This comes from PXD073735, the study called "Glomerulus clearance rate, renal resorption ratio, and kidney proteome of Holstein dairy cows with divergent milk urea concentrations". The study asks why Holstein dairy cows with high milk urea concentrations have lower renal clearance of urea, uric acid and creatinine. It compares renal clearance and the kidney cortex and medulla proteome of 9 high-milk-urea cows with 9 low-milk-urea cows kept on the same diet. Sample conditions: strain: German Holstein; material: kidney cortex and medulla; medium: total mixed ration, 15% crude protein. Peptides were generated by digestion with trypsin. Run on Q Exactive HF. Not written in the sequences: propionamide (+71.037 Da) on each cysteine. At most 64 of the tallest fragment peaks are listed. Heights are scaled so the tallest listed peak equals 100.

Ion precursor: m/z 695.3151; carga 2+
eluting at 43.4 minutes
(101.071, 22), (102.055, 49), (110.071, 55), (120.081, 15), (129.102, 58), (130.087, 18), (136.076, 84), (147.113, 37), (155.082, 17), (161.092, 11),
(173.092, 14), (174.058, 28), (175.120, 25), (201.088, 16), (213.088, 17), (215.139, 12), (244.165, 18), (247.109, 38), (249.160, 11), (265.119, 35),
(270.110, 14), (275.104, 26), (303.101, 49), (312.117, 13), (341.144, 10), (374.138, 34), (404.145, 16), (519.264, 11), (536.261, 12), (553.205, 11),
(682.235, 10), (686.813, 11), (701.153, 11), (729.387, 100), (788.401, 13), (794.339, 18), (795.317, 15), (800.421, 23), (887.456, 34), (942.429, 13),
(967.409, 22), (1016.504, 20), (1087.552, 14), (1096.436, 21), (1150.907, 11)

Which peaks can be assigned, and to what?
175.120 = y1, 729.387 = y7, 800.421 = y8, 887.456 = y9, 1016.504 = y10, 1087.552 = y11, 174.058 = b1, 303.101 = b2, 374.138 = b3, 275.104 = a2, 686.813 = parent-NH3^2, 102.055 = immonium E

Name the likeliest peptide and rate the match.
1. (+42.01)-MEAESAPAGESLR (good)

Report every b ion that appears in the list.
b1, b2 and b3.

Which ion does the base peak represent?
m/z 729.387 is due to y7, that is, the last 7 residues (PAGESLR), charge 1+.

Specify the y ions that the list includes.
y1, y7, y8, y9, y10 and y11.

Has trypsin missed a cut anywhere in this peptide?
No.